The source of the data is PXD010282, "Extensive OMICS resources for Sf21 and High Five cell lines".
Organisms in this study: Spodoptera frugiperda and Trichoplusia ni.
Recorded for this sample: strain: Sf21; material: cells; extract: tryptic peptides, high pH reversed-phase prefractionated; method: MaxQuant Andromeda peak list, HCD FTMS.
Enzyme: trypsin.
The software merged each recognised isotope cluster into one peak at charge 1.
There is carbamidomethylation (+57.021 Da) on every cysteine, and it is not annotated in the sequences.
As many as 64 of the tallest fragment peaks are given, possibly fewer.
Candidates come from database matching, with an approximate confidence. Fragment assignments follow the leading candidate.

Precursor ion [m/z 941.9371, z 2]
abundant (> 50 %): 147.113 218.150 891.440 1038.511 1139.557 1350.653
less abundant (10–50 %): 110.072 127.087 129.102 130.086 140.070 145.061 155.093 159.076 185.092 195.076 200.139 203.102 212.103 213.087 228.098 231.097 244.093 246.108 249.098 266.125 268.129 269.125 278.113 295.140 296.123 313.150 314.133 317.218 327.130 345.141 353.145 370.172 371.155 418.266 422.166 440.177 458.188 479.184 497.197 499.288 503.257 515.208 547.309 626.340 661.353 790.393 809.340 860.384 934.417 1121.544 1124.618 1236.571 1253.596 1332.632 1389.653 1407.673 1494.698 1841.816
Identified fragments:
- y1 +K, 147.113
- y2 +A, 218.150
- y3 +V, 317.218
- y4 +T, 418.266
- y5 +E, 547.309
- y6 +N, 661.353
- y7 +E, 790.393
- y8 +T, 891.440
- y9 +F, 1038.511
- y10 +T, 1139.557
- y11 +N, 1253.596
- y12 +P, 1350.653
- y13 +G, 1407.673
- y14 +S, 1494.698
- b2 +ET, 231.097
- y1-H2O, 129.102
- y1-NH3, 130.086
- y2-H2O, 200.139
- y10-H2O, 1121.544
- y11-NH3, 1236.571
- y12-H2O, 1332.632
- y13-H2O, 1389.653
- b2-H2O, 213.087
- b3-H2O, 314.133
- b4-H2O, 371.155
- b5-H2O, 458.188
- b6-H2O, 515.208
- a2, 203.102
- GS internal, 145.061
- TG internal, 159.076
- PN internal, 212.103
- TGS-H2O internal, 228.098
- EN internal, 244.093
- TGS internal, 246.108
- GPN internal, 269.125
- PNT-H2O internal, 295.140
- PNT internal, 313.150
- TEN-H2O internal, 327.130
- TEN internal, 345.141
- GPNT internal, 370.172
Proposed sequence: ETTGSGPNTFTENETVAK (99%)
Modified residues: none
Chemical formula: C78H123N21O33
Calculated mass: 1881.8592 Da
Share of listed intensity explained: 73%
Cleavages seen: 15 of 17
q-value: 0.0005